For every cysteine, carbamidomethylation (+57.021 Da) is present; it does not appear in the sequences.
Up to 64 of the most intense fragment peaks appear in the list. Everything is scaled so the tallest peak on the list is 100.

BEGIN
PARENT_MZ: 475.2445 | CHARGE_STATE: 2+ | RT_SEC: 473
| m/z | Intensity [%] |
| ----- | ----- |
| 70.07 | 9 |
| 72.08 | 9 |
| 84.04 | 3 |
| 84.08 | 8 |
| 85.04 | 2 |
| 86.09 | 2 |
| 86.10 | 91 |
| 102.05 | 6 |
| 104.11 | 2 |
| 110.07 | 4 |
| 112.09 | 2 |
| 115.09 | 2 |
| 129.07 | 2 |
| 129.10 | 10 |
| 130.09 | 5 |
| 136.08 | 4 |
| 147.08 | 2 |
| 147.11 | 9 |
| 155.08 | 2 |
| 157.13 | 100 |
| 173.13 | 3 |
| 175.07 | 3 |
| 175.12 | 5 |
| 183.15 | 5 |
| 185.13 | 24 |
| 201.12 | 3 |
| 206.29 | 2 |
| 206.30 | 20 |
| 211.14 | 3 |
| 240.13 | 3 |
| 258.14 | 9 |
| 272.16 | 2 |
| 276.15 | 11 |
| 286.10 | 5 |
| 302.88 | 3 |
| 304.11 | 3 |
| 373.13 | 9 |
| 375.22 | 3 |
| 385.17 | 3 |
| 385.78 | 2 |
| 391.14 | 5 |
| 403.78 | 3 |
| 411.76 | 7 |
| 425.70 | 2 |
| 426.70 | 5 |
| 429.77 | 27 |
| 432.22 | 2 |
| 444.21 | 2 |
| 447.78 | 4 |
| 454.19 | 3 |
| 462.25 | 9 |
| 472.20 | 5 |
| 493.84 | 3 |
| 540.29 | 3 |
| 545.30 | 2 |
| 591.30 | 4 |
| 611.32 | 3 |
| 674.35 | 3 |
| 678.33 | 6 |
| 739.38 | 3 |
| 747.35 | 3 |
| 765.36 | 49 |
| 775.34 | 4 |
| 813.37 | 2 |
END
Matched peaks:
| m/z | ion |
|---|---|
| 147.11 | y1 +K |
| 276.15 | y2 +E |
| 375.22 | y3 +V |
| 462.25 | y4 +S |
| 591.30 | y5 +E |
| 678.33 | y6 +S |
| 765.36 | y7 +S |
| 185.13 | b2 +AL |
| 272.16 | b3 +S |
| 129.10 | y1-18 |
| 130.09 | y1-17 |
| 258.14 | y2-18 |
| 747.35 | y7-18 |
| 157.13 | a2 |
| 147.08 | internal SS-28 |
| 173.13 | internal LS-28 |
| 175.07 | internal SS |
| 201.12 | internal LS |
| 286.10 | internal SSE-18 |
| 304.11 | internal SSE |
| 391.14 | internal SSES |
| 72.08 | imm(V) |
| 84.04 | imm(E-18) |
| 84.08 | imm(K-17) |
| 86.10 | imm(L/I) |
| 102.05 | imm(E) |
Putative peptide: ALSSESVEK
Confidence: 99%
PTMs: none | Bond coverage: 7 of 8 | From protein: [Pyruvate dehydrogenase (acetyl-transferring)] kinase isozyme 4, mitochondrial (Pdk4, O70571) | Location: 366-374 | Organism: Mus musculus | Observed mass: 948.474 Da

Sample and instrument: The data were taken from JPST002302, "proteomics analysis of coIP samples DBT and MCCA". Species sampled: Mus musculus. The proteins were cleaved with trypsin. For these measurements the instrument was Q Exactive and fragmentation was done by HCD.